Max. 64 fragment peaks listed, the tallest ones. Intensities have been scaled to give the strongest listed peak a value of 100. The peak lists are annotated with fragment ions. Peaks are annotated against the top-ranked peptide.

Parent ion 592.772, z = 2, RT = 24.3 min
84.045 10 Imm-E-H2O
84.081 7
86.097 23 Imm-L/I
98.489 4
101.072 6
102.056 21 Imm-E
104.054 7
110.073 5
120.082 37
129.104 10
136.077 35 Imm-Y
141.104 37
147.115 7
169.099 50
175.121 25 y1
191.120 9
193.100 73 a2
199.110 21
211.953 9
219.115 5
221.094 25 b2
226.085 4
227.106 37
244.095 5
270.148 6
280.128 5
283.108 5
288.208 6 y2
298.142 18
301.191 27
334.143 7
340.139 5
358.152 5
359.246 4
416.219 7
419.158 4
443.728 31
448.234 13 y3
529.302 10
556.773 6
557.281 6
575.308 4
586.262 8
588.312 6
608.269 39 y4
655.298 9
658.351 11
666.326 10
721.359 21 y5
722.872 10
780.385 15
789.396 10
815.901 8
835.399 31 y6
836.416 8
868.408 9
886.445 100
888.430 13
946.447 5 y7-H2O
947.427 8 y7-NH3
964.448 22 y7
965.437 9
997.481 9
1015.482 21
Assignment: GYENLC[Carbamidomethyl]C[Carbamidomethyl]LR 99%
Modified residues: carbamidomethylation on C6 and carbamidomethylation on C7; Bond coverage: 7 of 8; From protein: Protein BUD31 homolog (BUD31, P41223); Location: 96-104; Precursor neutral mass: 1183.529 Da; Order taken from the database: G1-Y2

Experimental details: Sample: Homo sapiens. Conditions of this sample: strain: HK-2; material: cells. Protein cleavage by trypsin. Fragmentation by HCD; spectra measured on Q Exactive.